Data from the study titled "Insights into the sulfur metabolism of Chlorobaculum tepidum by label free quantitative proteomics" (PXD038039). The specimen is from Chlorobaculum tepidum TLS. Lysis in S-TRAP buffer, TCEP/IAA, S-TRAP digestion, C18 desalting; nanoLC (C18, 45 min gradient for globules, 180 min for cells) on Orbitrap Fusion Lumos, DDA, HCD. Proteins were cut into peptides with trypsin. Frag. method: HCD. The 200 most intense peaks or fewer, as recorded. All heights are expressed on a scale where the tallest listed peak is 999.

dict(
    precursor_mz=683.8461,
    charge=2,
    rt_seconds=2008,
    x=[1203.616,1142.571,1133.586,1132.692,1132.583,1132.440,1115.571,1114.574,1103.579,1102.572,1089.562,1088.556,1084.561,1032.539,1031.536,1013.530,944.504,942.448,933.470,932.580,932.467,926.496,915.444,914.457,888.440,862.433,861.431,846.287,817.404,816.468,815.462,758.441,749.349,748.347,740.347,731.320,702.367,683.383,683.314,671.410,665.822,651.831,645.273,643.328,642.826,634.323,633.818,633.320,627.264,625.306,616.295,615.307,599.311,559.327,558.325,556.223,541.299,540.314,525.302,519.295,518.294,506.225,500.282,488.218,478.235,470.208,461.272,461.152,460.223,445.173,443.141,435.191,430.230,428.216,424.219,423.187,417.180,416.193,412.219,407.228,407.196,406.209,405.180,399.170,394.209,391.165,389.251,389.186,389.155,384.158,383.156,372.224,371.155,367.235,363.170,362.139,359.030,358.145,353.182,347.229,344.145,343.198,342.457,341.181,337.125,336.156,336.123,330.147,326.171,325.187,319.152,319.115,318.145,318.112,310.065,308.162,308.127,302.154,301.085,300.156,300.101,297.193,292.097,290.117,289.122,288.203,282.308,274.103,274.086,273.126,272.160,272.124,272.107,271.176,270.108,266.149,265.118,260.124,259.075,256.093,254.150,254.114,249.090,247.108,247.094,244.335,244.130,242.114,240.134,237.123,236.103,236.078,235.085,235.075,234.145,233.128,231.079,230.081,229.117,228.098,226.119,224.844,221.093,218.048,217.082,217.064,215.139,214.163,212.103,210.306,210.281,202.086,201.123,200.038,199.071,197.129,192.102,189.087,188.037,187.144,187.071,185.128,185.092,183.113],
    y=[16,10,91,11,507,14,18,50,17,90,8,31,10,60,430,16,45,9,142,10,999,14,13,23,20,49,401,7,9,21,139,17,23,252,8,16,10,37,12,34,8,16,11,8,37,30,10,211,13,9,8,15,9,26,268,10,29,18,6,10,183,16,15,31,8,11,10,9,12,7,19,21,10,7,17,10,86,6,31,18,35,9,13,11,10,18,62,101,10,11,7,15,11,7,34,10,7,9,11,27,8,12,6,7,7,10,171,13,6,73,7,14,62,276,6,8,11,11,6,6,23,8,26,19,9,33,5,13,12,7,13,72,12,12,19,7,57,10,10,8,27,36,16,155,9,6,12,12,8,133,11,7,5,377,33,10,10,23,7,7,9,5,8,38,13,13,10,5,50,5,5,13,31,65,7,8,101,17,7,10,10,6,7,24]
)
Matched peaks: 234.15 y2 +SK, 347.23 y3 +L, 461.27 y4 +N, 558.33 y5 +P, 671.41 y6 +L, 758.44 y7 +S, 815.46 y8 +G, 944.50 y9 +E, 1031.54 y10 +S, 1102.57 y11 +A, 1203.62 y12 +T, 265.12 b2 +YT, 336.16 b3 +A, 423.19 b4 +S, 540.31 y5-H2O, 541.30 y5-NH3, 926.50 y9-H2O, 1013.53 y10-H2O, 1084.56 y11-H2O, 247.11 b2-H2O, 318.15 b3-H2O, 405.18 b4-H2O, 237.12 a2, 308.16 a3, 242.11 int TAS-H2O, 256.09 int SEG-H2O, 260.12 int TAS, 274.10 int SEG, 325.19 int LPN, 412.22 int SLPN, 319.15 b3-H2O 13C, 559.33 y5 13C, 816.47 y8 13C, 1032.54 y10 13C, 1103.58 y11 13C
Top candidate: YTASEGSLPNLSK - very strong
Mods: none | Formula: C59H95N15O22 | Precursor mass error: +0.0 ppm | Intensity explained: 24% | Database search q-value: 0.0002 | Residues the ladder does not order: S12-K13
Further peaks fit a co-eluting peptide: SM[Oxidation]TVALDDETIR (2+), giving 235.08 b2, 288.20 y2, 336.12 b3, 389.25 y3, 435.19 b4, 506.23 b5, 518.29 y4, 633.32 y5, 748.35 y6, 861.43 y7, 932.47 y8, 1132.58 y10